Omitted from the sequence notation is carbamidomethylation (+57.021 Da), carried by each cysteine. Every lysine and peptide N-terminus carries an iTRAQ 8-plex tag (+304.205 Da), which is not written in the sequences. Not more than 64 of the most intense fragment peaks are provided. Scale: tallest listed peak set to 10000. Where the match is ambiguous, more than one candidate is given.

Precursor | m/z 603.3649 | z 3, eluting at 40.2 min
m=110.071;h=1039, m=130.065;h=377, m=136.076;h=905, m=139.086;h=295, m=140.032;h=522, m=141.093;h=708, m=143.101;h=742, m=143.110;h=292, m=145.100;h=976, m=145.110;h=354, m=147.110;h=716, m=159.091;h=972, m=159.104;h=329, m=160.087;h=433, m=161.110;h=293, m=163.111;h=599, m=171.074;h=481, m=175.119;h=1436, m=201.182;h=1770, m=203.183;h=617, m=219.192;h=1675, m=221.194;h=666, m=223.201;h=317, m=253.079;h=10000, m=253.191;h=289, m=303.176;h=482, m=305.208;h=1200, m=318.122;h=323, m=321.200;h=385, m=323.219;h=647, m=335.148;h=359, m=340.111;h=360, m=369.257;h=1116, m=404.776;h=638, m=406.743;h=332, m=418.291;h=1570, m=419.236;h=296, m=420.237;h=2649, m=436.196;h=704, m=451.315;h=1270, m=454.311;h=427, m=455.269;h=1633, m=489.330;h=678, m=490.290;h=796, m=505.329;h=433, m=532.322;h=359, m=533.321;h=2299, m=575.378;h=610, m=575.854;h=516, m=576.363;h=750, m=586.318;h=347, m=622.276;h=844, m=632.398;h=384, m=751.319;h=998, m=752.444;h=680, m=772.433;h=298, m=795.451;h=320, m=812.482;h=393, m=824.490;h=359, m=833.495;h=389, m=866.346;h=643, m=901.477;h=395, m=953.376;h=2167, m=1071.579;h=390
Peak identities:
175.119	y1+ +R
303.176	y3+ +GA
772.433	y7+
901.477	y8+ +E
1071.579	y10+ +AV
369.257	b1++ +K
404.776	b2++ +A
454.311	b3++ +V
575.854	b5++ +EN
632.398	b6++ +L
Best match: KAVENLLEGAR
Confidence: very likely, 90%
Elemental formula: C65[13C]14H138N22[15N]2O23
Calculated mass: 1807.0777 Da
Error: -2.7 ppm
Share of listed intensity explained: 11%
Cleavages seen: 8 of 10
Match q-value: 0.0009
Protein's organism: Penaeus vannamei
Neutral mass: 1807.073 Da

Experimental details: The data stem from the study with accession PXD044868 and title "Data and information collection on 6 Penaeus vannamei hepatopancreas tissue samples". Derived from Penaeus vannamei. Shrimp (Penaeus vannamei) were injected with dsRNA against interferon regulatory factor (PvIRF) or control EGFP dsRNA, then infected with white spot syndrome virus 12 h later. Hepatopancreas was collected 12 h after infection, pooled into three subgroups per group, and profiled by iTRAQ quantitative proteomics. Sample conditions: material: hepatopancreas; treatment: white spot syndrome virus infection; time: 12 h post infection. The protein sample was treated with trypsin for digestion. The experiment used Q Exactive HF as its mass spectrometer.